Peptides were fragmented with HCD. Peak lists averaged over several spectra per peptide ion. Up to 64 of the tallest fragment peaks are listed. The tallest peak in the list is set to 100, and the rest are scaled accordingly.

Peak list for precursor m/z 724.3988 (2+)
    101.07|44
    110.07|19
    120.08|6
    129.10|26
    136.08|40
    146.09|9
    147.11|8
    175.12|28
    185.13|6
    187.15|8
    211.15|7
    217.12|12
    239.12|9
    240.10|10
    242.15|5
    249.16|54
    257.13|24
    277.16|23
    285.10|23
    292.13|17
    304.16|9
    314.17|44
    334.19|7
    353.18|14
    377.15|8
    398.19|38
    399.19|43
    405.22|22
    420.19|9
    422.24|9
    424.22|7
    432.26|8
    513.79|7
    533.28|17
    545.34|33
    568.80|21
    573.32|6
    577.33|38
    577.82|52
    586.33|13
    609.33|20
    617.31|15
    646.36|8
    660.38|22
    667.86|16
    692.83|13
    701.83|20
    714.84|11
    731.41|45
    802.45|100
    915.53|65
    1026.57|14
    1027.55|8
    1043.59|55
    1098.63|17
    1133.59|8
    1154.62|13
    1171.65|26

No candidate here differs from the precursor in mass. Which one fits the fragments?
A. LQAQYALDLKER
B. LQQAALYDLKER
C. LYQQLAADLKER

Option: C; peptide: LYQQLAADLKER. The matched b and y ions number 7 for A, 7 for B and 16 for C.

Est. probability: 0.99
Fragment matches:
y_1	175.12
y_2	304.16
y_3	432.26
y_4	545.34
y_5	660.38
y_6	731.41
y_7	802.45
y_8	915.53
y_9	1043.59
y_10	1171.65
y_10²⁺	586.33
y_11²⁺	667.86
b_2	277.16
b_3	405.22
b_4	533.28
b_5	646.36
y_9-NH3	1026.57
y_9-NH3²⁺	513.79
y_10-NH3	1154.62
y_10-H2O²⁺	577.33
y_10-NH3²⁺	577.82
a_2	249.16
int. LA	185.13
int. QL	242.15
int. QQ	257.13
int. YQ	292.13
int. YQQ	420.19
imm. Q	101.07
imm. Y	136.08